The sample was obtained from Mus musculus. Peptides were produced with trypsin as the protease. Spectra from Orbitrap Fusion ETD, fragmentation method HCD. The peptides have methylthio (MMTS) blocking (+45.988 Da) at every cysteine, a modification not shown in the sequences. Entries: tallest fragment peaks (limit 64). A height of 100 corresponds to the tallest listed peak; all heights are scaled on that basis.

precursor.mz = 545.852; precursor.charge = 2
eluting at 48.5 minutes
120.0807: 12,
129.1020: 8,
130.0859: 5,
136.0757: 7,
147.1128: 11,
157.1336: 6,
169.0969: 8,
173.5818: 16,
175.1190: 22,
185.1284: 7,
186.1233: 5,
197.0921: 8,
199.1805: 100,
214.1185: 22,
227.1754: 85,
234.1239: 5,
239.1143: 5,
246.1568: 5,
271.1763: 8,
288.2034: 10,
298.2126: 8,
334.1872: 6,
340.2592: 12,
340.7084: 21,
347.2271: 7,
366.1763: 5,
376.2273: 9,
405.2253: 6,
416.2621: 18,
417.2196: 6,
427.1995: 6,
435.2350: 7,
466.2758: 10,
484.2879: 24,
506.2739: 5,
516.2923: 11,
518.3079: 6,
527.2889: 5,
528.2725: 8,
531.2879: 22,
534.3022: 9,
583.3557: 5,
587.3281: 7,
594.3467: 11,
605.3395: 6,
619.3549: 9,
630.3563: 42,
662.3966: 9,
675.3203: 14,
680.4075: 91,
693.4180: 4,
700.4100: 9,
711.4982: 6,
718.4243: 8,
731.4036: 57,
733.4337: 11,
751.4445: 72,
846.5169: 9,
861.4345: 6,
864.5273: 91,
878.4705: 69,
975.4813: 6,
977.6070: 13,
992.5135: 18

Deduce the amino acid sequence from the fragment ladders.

The precursor sits at m/z 545.852 with charge 2+, so the neutral mass is 1089.689 Da.

The y-ion series, read from the C-terminus, with a start of 19.018 (water plus a proton):
y1 147.1128: +128.0950 = K
y3 347.2271: +200.1143 = a gap that could be L/I + S, or T + V
y4 484.2879: +137.0608 = H
y5 583.3557: +99.0678 = V
y6 680.4075: +97.0518 = P
y7 751.4445: +71.0370 = A
y8 864.5273: +113.0828 = L/I
y9 977.6070: +113.0797 = L/I
Remaining mass between the last y ion and MH+: 113.09 = L/I

b ladder, read from the N-terminal end, beginning with a proton (1.007):
b2 227.1754: +226.1681 = maybe L/I + L/I
b3 340.2592: +113.0838 = L/I

That gives LLLAPVH[200.1143]K; these steps do not settle the rest. I and L are not distinguished.

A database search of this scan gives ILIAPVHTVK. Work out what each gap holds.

200.1143 Da is TV, whose residues add up to 200.116.
The peptide's calculated mass is 1089.691 Da.

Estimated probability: 99%
Fragment ions: 129.1020 is y1-H2O | 130.0859 is y1-NH3 | 147.1128 is y1 | 157.1336 is int. IA-CO | 169.0969 is int. AP | 185.1284 is int. IA | 199.1805 is a2 | 227.1754 is b2 | 239.1143 is int. HT | 298.2126 is int. LIA | 334.1872 is int. PVH | 340.2592 is b3 | 340.7084 is y6²⁺ | 347.2271 is y3 | 376.2273 is y7²⁺ | 405.2253 is int. APVH | 435.2350 is int. PVHT | 466.2758 is y4-H2O | 484.2879 is y4 | 534.3022 is int. PVHTV | 583.3557 is y5 | 662.3966 is y6-H2O | 680.4075 is y6 | 733.4337 is y7-H2O | 751.4445 is y7 | 846.5169 is y8-H2O | 864.5273 is y8 | 977.6070 is y9